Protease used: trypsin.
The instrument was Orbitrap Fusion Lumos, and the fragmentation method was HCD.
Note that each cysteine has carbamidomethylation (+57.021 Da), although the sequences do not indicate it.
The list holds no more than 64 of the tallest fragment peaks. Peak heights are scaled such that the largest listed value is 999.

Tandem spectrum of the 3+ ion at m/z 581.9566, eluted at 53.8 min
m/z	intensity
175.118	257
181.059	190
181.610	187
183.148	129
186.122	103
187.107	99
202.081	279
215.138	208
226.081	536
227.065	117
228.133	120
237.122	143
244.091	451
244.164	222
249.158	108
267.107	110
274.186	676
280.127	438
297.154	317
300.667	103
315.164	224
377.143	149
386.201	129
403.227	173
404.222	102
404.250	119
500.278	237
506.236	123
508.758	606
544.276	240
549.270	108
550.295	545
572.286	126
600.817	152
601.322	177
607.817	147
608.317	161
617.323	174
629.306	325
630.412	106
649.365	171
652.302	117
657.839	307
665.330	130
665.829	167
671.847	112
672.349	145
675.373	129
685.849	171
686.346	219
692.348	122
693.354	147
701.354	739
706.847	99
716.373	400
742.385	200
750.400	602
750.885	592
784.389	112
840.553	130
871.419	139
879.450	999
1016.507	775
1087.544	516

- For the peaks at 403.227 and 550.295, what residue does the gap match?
  The gap equals 147.068 and corresponds to phenylalanine (F), which has a residue mass of 147.068.

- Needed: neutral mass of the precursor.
  1742.848 Da [(m/z − 1.00728) × 3].

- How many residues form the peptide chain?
  A total of 15 residues.

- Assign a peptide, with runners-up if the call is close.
  ENVSNLAHETVFEVR - confident

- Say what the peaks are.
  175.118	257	y1
181.059	190	?
181.610	187	?
183.148	129	?
186.122	103	?
187.107	99	internal-VS
202.081	279	internal-SN
215.138	208	?
226.081	536	b2-H2O
227.065	117	b2-NH3
228.133	120	internal-NL
237.122	143	?
244.091	451	b2
244.164	222	?
249.158	108	?
267.107	110	internal-HE
274.186	676	y2
280.127	438	?
297.154	317	?
300.667	103	?
315.164	224	a3
377.143	149	?
386.201	129	y3-NH3
403.227	173	y3
404.222	102	?
404.250	119	?
500.278	237	?
506.236	123	?
508.758	606	y8++
544.276	240	y9++
549.270	108	?
550.295	545	y4
572.286	126	?
600.817	152	y10++
601.322	177	y10++ iso1
607.817	147	?
608.317	161	?
617.323	174	?
629.306	325	?
630.412	106	?
649.365	171	y5
652.302	117	?
657.839	307	y11++
665.330	130	?
665.829	167	?
671.847	112	?
672.349	145	?
675.373	129	?
685.849	171	?
686.346	219	?
692.348	122	y12-H2O++
693.354	147	?
701.354	739	y12++
706.847	99	?
716.373	400	?
742.385	200	?
750.400	602	?
750.885	592	y13++
784.389	112	?
840.553	130	?
871.419	139	?
879.450	999	y7
1016.507	775	y8
1087.544	516	y9

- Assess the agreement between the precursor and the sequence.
  Theoretical m/z = 581.9602, thus error = -6.2 ppm.

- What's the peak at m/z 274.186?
  That peak, m/z 274.186, is y2: the last 2 residues (VR), charge 1+.